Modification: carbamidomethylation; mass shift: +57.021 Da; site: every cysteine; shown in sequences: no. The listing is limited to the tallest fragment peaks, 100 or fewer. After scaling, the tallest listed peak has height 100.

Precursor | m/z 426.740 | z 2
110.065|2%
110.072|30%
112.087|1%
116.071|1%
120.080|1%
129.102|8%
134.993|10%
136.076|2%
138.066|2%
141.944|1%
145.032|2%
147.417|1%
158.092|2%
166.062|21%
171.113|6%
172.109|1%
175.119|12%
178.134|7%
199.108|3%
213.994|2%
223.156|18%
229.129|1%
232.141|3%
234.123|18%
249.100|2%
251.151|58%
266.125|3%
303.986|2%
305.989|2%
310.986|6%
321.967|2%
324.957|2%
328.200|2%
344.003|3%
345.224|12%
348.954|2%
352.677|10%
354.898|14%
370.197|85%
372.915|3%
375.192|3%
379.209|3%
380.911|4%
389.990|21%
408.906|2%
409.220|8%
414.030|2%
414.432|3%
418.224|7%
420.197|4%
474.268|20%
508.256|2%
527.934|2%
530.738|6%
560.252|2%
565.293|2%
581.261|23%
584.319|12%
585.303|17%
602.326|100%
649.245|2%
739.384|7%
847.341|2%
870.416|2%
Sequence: LHQELGR
Confidence: very high
Modifications: none
Chemical formula: C36H61N13O11
Matched intensity: 64%
Precursor neutral mass: 851.465 Da
Order taken from the database: none
Annotation: 602.33: y5, 370.20: y6 2+, 251.15: b2, 110.07: immonium H, 474.27: y4, 223.16: a2, 585.30: y5-NH3, 175.12: y1, 345.22: y3, 584.32: y5-H2O, 739.38: y6, 418.22: precursor-NH3 2+, 171.11: int LG, 379.21: b3, 232.14: y2, 266.13: int HQ, 328.20: y3-NH3, 158.09: y1-NH3, 508.26: b4, 112.09: immonium R-NH3

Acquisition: Organism of origin: Homo sapiens. Protease: trypsin. Ion dissociation was performed by HCD.